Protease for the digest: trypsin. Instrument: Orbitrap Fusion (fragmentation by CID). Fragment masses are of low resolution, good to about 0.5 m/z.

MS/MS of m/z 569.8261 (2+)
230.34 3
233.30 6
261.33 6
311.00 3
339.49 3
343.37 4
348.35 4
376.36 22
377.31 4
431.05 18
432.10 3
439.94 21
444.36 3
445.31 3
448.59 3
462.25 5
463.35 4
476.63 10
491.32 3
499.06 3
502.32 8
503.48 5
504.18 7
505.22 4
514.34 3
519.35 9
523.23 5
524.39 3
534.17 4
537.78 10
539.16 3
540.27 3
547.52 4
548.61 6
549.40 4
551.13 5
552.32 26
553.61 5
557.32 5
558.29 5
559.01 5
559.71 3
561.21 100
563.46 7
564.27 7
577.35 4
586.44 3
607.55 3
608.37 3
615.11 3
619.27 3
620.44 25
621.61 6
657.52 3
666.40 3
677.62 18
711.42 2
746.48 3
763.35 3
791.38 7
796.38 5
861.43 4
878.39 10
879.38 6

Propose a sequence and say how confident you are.
1) FISNGPFK(+229.16) 99%

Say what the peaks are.
a2 (233.30) | b2 (261.33) | b3 (348.35) | y1 (376.36) | y1 isotope (377.31) | y6-H2O++ (431.05) | y6++ (439.94) | b4-H2O (444.36) | b4 (462.25) | b5-NH3 (502.32) | b5 (519.35) | parent-H2O++ (561.21) | y3 (620.44) | y3 isotope (621.61) | y4 (677.62) | b7-NH3 (746.48) | b7 (763.35) | y6 (878.39) | y6 isotope (879.38)

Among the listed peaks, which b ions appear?
b2, b3, b4, b5 and b7.